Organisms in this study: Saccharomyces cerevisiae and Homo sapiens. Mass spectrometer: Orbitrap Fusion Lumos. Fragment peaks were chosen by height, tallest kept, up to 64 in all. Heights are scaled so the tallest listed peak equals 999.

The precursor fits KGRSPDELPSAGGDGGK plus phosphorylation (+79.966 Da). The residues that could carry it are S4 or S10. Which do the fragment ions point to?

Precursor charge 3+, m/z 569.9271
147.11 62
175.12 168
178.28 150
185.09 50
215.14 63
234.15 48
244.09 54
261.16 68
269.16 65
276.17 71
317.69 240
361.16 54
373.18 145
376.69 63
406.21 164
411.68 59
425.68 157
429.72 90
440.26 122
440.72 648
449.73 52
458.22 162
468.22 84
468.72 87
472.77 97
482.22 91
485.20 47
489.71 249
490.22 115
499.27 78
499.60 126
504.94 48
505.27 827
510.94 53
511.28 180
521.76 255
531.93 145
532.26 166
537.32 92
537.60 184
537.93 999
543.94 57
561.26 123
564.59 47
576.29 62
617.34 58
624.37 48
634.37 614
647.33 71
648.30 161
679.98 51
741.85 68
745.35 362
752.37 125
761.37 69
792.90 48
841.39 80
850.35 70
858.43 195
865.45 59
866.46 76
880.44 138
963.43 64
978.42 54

Assigned site S4: KGRS[Phospho]PDELPSAGGDGGK. Compatible with y8 at 648.30, y9 at 745.35 and y10 at 858.43: S4. Not compatible: S10.

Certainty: 0.99
Annotation: y1 = 147.11, y3 = 261.16, b6++ = 361.16, y9++ = 373.18, b7-H3PO4++ = 376.69, b7++ = 425.68, y10++ = 429.72, b8++ = 482.22, internal PSAGGD = 485.20, y7 = 561.26, y8 = 648.30, y9 = 745.35, b7-H3PO4 = 752.37, b7 = 850.35, y10 = 858.43, b8-H3PO4 = 865.45, b8 = 963.43